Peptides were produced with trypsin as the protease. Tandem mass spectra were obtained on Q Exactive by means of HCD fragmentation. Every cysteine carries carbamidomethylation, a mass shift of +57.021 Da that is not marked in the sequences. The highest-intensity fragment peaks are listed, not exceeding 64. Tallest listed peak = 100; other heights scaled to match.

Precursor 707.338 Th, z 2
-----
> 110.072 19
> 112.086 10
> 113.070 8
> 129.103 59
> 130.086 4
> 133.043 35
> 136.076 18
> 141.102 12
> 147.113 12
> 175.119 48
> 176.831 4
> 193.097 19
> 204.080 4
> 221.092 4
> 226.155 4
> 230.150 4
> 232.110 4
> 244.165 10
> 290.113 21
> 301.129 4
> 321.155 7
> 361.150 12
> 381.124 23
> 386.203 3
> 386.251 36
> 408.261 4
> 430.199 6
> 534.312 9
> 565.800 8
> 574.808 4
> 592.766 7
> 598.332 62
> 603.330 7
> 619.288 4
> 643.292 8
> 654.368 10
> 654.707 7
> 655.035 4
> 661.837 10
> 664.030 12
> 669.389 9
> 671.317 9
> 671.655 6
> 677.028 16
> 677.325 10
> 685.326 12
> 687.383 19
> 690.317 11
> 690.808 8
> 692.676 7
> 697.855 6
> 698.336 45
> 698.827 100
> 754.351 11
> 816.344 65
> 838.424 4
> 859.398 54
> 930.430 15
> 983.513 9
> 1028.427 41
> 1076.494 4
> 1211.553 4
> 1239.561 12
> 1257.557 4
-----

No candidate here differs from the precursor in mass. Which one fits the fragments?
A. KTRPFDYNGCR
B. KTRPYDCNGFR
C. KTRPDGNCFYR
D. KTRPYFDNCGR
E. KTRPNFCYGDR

C
Totals of matched b and y ions: 7 for A, 7 for B, 10 for C, 7 for D and 7 for E.

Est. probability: 0.99
Fragment annotation:
* 175.119 = y1
* 816.344 = y6
* 1028.427 = y8
* 592.766 = y9++
* 643.292 = y10++
* 230.150 = b2
* 386.251 = b3
* 598.332 = b5
* 1076.494 = b9
* 1239.561 = b10
* 321.155 = y2-NH3
* 698.336 = prec-H2O++
* 698.827 = prec-NH3++
* 112.086 = imm(R-NH3)
* 133.043 = imm(C(cam))
* 136.076 = imm(Y)